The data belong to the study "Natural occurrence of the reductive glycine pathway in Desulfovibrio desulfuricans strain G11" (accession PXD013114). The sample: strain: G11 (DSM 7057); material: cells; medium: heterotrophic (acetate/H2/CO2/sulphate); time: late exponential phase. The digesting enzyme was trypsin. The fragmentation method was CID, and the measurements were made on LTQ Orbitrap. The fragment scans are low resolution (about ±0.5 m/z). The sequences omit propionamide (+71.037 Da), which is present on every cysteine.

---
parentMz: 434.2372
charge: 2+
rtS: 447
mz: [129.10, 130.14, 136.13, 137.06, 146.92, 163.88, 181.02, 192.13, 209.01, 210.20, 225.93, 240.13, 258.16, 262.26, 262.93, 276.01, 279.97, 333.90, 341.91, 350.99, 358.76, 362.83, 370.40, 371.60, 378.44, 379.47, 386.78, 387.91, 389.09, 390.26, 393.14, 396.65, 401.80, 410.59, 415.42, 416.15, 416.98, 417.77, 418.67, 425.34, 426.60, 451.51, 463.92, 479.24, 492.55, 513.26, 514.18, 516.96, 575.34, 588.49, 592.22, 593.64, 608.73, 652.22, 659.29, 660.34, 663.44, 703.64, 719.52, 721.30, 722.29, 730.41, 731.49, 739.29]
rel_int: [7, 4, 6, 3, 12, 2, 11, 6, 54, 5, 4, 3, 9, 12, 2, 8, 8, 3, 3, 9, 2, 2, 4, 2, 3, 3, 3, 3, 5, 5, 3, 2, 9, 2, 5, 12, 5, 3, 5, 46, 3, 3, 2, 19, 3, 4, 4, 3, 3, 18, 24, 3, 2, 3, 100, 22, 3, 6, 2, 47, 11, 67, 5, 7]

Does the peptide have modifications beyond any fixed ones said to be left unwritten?
No reportable modification.

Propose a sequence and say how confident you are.
HAAAQLEK [firm, 99%]

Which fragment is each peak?
y1 = 146.92, a2 = 181.02, b2 = 209.01, y2-H2O = 258.16, y2 = 276.01, b3 = 279.97, b4 = 350.99, y3 = 389.09, precursor-H2O++ = 425.34, b5 = 479.24, y5 = 588.49, b6 = 592.22, y6 = 659.29, y6 M+1 = 660.34, b7 = 721.30, b7 M+1 = 722.29, y7 = 730.41, y7 M+1 = 731.49